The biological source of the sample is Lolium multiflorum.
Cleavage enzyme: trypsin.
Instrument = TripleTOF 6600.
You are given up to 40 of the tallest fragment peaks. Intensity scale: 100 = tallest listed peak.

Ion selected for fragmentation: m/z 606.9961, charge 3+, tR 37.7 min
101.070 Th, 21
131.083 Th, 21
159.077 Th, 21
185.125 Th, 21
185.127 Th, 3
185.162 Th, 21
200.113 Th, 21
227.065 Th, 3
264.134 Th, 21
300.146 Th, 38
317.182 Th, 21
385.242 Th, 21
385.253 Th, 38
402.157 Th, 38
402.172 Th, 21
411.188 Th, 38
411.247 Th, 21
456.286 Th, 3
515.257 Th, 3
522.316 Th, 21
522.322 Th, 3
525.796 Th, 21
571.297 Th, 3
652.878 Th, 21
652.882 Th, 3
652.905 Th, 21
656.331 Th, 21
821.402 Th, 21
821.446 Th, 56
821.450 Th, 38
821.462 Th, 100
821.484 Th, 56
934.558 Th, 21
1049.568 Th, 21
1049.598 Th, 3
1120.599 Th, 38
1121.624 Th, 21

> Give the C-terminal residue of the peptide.
Arginine, R.

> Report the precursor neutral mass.
1817.966 Da, from (m/z − 1.00728) × 3.

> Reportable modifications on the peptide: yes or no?
None.

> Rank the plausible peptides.
SAQDIALADLPTTHPIR (prob. 99%)

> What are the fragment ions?
mz,ion
101.070,immonium Q
131.083,a(2)
159.077,b(2)
185.127,int(IA)
385.253,y(3)
402.157,b(4)
411.247,y(7) 2+
515.257,b(5)
522.316,y(4)
652.878,y(12) 2+
821.462,y(7)
934.558,y(8)
1049.568,y(9)
1120.599,y(10)

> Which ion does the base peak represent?
What appears at m/z 821.462 is y(7), namely the last 7 residues (PTTHPIR), charge 1+.

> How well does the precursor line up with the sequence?
With a calculated m/z of 606.9951, the error comes to +1.6 ppm.

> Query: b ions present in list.
b2, b4 and b5.